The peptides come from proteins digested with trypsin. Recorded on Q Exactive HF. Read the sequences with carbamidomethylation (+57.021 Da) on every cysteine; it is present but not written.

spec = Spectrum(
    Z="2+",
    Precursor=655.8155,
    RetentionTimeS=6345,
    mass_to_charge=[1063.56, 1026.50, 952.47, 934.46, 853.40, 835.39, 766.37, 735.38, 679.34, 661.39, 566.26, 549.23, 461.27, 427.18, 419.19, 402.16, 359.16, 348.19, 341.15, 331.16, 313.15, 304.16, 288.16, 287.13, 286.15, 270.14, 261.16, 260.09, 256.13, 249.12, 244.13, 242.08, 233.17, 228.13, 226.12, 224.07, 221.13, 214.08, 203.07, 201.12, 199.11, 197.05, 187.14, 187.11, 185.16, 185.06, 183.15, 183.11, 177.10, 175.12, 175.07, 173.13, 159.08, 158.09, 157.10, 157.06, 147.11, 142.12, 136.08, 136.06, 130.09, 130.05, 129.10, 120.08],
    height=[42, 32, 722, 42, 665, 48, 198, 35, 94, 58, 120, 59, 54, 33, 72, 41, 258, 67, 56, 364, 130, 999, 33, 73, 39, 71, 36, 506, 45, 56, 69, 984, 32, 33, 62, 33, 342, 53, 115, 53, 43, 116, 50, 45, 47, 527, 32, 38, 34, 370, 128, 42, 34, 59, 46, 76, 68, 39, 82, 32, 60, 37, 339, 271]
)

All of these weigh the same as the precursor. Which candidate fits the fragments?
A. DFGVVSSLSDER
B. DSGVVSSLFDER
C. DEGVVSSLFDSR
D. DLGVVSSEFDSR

The answer is B. Tally of matched b and y ions: 3 for A, 11 for B, 2 for C and 2 for D.

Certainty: 0.99
Peak identities:
  120.08 Imm-F
  129.10 int GV-CO
  157.10 int GV
  158.09 y1-NH3
  173.13 int SL-CO
  175.07 a2
  175.12 y1
  183.11 int SL-H2O
  185.06 b2-H2O
  187.11 int VS
  201.12 int SL
  203.07 b2
  226.12 int SGV-H2O
  242.08 b3-H2O
  244.13 int SGV
  260.09 b3
  270.14 int SSL-H2O
  286.15 y2-H2O
  287.13 y2-NH3
  288.16 int SSL
  304.16 y2
  331.16 a4
  341.15 b4-H2O
  359.16 b4
  402.16 y3-NH3
  419.19 y3
  549.23 y4-NH3
  566.26 y4
  679.34 y5
  766.37 y6
  835.39 y7-H2O
  853.40 y7
  934.46 y8-H2O
  952.47 y8
Probable second peptide in the scan: TFSSDISLISGGK, 2+, precursor 656.34. Ions: y1 147.11, b2 249.12, y3 261.16, y4 348.19, y5 461.27, y7 661.39, y11 1063.56